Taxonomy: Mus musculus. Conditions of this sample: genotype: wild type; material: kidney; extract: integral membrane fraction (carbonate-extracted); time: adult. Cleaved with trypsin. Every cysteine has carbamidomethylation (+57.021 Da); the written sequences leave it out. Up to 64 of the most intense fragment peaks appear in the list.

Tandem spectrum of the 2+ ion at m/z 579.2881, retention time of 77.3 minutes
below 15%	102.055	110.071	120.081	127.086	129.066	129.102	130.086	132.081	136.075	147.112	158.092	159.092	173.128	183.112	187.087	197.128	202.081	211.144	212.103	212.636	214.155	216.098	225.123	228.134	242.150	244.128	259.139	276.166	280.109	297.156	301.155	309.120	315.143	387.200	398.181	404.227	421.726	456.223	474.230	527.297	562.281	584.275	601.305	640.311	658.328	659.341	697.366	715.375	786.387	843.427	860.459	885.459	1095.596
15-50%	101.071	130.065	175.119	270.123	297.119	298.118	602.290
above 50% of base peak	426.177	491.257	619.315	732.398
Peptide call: [Gln->pyro-Glu]-QWQIQSQTR
Chance of being right: 0.99
PTMs: cyclisation to pyroglutamate on the N-terminus | Theoretical neutral mass: 1156.5625 Da | Share of listed intensity explained: 70% | Organism: Mus musculus | Measured neutral mass: 1156.562 Da | Order taken from the database: Q1-W2
Ions assigned:
101.071 imm(Q)
158.092 y1-17
159.092 imm(W)
175.119 y1
214.155 internal-QI-28
216.098 internal-QS
242.150 internal-QI
259.139 y2-17
270.123 a2
276.166 y2
280.109 b2-18
298.118 b2
301.155 y5-18^2
315.143 internal-WQ
387.200 y3-17
398.181 a3
404.227 y3
421.726 y7-18^2
426.177 b3
474.230 y4-17
491.257 y4
601.305 y5-18
602.290 y5-17
619.315 y5
715.375 y6-17
732.398 y6
843.427 y7-17
860.459 y7